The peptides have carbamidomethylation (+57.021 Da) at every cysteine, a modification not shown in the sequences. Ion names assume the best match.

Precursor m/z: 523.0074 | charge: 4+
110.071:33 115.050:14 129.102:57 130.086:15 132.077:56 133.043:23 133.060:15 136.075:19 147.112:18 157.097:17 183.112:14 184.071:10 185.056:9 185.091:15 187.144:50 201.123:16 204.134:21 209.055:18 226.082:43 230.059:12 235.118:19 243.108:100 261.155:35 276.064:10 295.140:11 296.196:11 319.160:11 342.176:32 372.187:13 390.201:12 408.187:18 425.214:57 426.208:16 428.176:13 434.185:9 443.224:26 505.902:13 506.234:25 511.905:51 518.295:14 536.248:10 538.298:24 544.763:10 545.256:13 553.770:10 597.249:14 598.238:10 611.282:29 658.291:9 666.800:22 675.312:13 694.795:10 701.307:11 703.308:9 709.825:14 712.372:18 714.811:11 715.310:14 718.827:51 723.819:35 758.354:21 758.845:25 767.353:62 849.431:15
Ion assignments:
| m/z | ion |
|---|---|
| 147.112 | y(1) +K |
| 261.155 | y(2) +N |
| 390.201 | y(3) +E |
| 518.295 | y(4) +K |
| 712.372 | y(6) +GH |
| 849.431 | y(7) +H |
| 553.770 | y(9)++ +QE |
| 611.282 | y(10)++ +D |
| 675.312 | y(11)++ +Q |
| 718.827 | y(12)++ +S |
| 767.353 | y(13)++ +P |
| 511.905 | y(13)+++ |
| 243.108 | b(2) +NQ |
| 342.176 | b(3) +V |
| 443.224 | b(4) +T |
| 129.102 | y(1)-H2O |
| 130.086 | y(1)-NH3 |
| 372.187 | y(3)-H2O |
| 544.763 | y(9)-H2O++ |
| 545.256 | y(9)-NH3++ |
| 666.800 | y(11)-NH3++ |
| 709.825 | y(12)-H2O++ |
| 758.354 | y(13)-H2O++ |
| 758.845 | y(13)-NH3++ |
| 226.082 | b(2)-NH3 |
| 538.298 | b(5)-H2O |
| 157.097 | PS-CO internal |
| 183.112 | VT-H2O internal |
| 185.091 | PS internal |
| 201.123 | VT internal |
| 428.176 | PSQD internal |
| 110.071 | imm H |
Top hit: NQVTIPSQDQEHGHKENK
ID confidence: 99%
Chemical formula: C86H137N29O32
Protein: Semenogelin-2 (SEMG2, Q02383)
Residues: 448-465
Measured neutral mass: 2088.000 Da
Order not fixed by the main ion series: N1-Q2, Q10-E11, G13-H14

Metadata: Sample source (organism): Homo sapiens. Development of a multiplex selected reaction monitoring assay for 15 human tissue kallikreins using synthetic heavy-labeled peptides. Performance was tested on several mass spectrometers and on seminal plasma, sweat and cervico-vaginal fluid. Synthetic kallikrein peptides and digested biological samples (seminal plasma, sweat) analysed on Q Exactive Plus; KLK4 immunoenrichment of seminal plasma. Experimental condition: material: seminal plasma. Dissociation method: HCD.